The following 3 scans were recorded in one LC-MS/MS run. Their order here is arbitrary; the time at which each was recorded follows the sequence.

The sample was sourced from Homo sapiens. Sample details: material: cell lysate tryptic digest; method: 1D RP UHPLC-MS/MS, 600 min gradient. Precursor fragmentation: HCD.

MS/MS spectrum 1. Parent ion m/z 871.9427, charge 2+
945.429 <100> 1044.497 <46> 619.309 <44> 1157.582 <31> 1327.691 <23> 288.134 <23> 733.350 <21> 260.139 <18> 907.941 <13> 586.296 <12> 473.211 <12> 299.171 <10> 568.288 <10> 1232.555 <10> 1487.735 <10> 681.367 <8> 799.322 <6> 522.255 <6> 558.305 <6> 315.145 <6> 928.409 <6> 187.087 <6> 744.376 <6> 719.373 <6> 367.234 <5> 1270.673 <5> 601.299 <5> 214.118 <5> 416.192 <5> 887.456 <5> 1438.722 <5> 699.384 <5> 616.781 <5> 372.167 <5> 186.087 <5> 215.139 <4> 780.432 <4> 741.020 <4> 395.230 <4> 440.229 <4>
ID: TWQGLIVPDNPPYDK 0.99
Marked peaks:
* 522.255 = y4
* 619.309 = y5 +P
* 733.350 = y6 +N
* 945.429 = y8 +PD
* 1044.497 = y9 +V
* 1157.582 = y10 +I
* 1270.673 = y11 +L
* 1327.691 = y12 +G
* 288.134 = b2 +TW
* 416.192 = b3 +Q
* 473.211 = b4 +G
* 586.296 = b5 +L
* 699.384 = b6 +I
* 601.299 = y5-H2O
* 928.409 = y8-NH3
* 1438.722 = y13-NH3
* 719.373 = y13-H2O^2
* 568.288 = b5-H2O
* 681.367 = b6-H2O
* 780.432 = b7-H2O
* 260.139 = a2
* 558.305 = a5
* 186.087 = QG internal
* 299.171 = QGL internal
* 315.145 = WQ internal
* 372.167 = WQG internal
RT: 278.1 min

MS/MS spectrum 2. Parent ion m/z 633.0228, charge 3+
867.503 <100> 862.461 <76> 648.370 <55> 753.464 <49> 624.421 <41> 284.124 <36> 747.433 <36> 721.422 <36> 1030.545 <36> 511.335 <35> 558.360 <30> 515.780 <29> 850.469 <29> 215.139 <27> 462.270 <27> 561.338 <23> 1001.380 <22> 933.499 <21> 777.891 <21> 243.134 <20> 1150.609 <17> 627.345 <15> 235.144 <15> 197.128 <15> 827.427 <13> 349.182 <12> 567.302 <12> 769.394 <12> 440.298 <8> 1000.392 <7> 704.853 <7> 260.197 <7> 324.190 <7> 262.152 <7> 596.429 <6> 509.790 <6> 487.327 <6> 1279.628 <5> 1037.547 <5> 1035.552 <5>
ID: RAIVAIENPADVSVISSR 0.99
Marked peaks:
* 262.152 = y2 +SR
* 349.182 = y3 +S
* 462.270 = y4 +I
* 561.338 = y5 +V
* 648.370 = y6 +S
* 747.433 = y7 +V
* 862.461 = y8 +D
* 933.499 = y9 +A
* 1030.545 = y10 +P
* 515.780 = y10^2
* 440.298 = b4
* 511.335 = b5 +A
* 624.421 = b6 +I
* 753.464 = b7 +E
* 867.503 = b8 +N
* 1150.609 = b11 +PAD
* 850.469 = b8-NH3
* 509.790 = b10-NH3^2
* 567.302 = b11-NH3^2
* 627.345 = p-NH3^3
* 215.139 = IE-CO internal
* 243.134 = IE internal
* 284.124 = PAD internal
RT: 209.3 min

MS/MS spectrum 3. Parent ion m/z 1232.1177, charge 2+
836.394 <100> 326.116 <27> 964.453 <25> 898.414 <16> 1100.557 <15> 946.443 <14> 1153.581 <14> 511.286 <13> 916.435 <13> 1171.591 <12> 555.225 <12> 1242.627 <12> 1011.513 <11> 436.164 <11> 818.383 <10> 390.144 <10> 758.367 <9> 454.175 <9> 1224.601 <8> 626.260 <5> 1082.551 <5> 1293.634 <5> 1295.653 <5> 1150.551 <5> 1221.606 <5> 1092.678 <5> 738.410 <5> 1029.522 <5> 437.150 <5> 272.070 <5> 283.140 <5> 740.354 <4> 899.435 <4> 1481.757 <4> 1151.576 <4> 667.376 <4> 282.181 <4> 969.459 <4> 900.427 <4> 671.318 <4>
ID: LSQQTEASALAAAASVQPLATQC[Carbamidomethyl]F 0.99
Marked peaks:
* 326.116 = y2 +C[Carbamidomethyl]F
* 454.175 = y3 +Q
* 555.225 = y4 +T
* 626.260 = y5 +A
* 836.394 = y7 +PL
* 964.453 = y8 +Q
* 1150.551 = y10 +SV
* 758.367 = b7
* 916.435 = b9 +SA
* 1029.522 = b10 +L
* 1100.557 = b11 +A
* 1171.591 = b12 +A
* 1242.627 = b13 +A
* 436.164 = y3-H2O
* 437.150 = y3-NH3
* 818.383 = y7-H2O
* 946.443 = y8-H2O
* 740.354 = b7-H2O
* 1011.513 = b10-H2O
* 1082.551 = b11-H2O
* 1153.581 = b12-H2O
* 1295.653 = b14-H2O
* 1481.757 = b16-H2O
* 282.181 = PLA internal
* 390.144 = TQC[Carbamidomethyl] internal
* 511.286 = PLATQ internal
* 671.318 = PLATQC[Carbamidomethyl] internal
RT: 411.6 min